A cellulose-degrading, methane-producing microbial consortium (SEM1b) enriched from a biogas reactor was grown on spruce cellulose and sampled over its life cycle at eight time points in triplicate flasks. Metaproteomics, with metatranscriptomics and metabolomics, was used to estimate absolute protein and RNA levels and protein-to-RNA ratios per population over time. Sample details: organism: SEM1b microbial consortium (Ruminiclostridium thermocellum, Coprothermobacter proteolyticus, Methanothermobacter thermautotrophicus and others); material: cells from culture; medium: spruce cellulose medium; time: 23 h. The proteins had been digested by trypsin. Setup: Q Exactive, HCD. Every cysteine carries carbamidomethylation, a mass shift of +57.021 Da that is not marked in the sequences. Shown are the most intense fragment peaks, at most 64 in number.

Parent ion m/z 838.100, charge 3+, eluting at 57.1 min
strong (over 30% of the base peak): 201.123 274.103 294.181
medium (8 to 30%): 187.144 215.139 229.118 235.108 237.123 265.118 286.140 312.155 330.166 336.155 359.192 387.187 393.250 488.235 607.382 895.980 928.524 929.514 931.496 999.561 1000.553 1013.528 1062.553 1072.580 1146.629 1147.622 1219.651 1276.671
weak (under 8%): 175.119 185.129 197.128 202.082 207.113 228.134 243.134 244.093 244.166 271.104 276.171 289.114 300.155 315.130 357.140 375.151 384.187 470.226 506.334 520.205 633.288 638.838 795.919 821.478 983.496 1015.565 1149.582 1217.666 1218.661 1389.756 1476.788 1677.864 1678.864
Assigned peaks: y2 at 294.18; y3 at 393.25; y3++ at 197.13; y4 at 506.33; y5 at 607.38; y7 at 821.48; y9 at 1015.57; y10 at 1072.58; y11 at 1219.65; y12 at 1276.67; y12++ at 638.84; y13 at 1389.76; y14 at 1476.79; y15++ at 795.92; y16 at 1677.86; y17++ at 895.98; y18++ at 931.50; b3 at 274.10; b4 at 387.19; b5 at 488.24; y2-H2O at 276.17; b5-H2O at 470.23; b6-H2O at 633.29; a4 at 359.19; internal AL at 185.13; internal IT-CO at 187.14; internal LS at 201.12; internal SN at 202.08; internal YA-CO at 207.11; internal IT at 215.14; internal DI at 229.12; internal YA at 235.11; internal TY-CO at 237.12; internal TY at 265.12; internal SNS-H2O at 271.10; internal SNS at 289.11; internal ADI at 300.16; internal DIT-H2O at 312.16; internal DIT at 330.17; internal TYA at 336.16; y16 13C at 1678.86
Candidate peptides:
1. SADITYALSNSLGFGGHN[Deamidated]VTIVFK | probable, 95%
Backbone bonds with an ion: 18 of 23
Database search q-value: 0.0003
Protein: 3-oxoacyl-[acyl-carrier-protein] synthase 2 (Cthe_0932, A3DDY7)
Organism: Acetivibrio thermocellus
Precursor neutral mass: 2511.278 Da
Order not fixed by the main ion series: S1-D3, G16-H17, N18-V19, F23-K24